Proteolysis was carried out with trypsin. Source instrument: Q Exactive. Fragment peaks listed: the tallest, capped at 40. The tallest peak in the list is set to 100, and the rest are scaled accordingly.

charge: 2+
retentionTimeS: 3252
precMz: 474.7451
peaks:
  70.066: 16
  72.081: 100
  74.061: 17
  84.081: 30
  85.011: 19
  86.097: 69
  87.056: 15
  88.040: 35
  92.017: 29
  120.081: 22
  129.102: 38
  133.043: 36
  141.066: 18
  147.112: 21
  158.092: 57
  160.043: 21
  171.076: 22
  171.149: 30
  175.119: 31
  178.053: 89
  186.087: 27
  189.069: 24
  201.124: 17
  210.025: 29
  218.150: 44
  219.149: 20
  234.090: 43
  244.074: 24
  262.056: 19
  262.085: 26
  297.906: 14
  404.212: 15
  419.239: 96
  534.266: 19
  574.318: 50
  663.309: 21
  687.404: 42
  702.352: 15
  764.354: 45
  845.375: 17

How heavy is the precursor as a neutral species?
With 1.00728 as the proton mass, (m/z − 1.00728) × 2 = 947.476 Da.

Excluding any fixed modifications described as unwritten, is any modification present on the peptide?
Yes: carbamidomethylation on C1.

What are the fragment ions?
y1 = 147.112, y2 = 218.150, y4 = 404.212, y6 = 574.318, y7 = 687.404, b2 = 262.085, y1-H2O = 129.102, y2-NH3 = 201.124, b2-H2O = 244.074, a1 = 133.043, a2 = 234.090, imm. T = 74.061, imm. K-NH3 = 84.081, imm. L/I = 86.097, imm. D = 88.040

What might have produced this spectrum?
C[Carbamidomethyl]TLGIADAK
Conf.: 99%
Likely also present: NATEDPFR (2+, m/z 475.22): y1 = 175.119, b2 = 186.087, y3 = 419.239, y4 = 534.266, y5 = 663.309, y6 = 764.354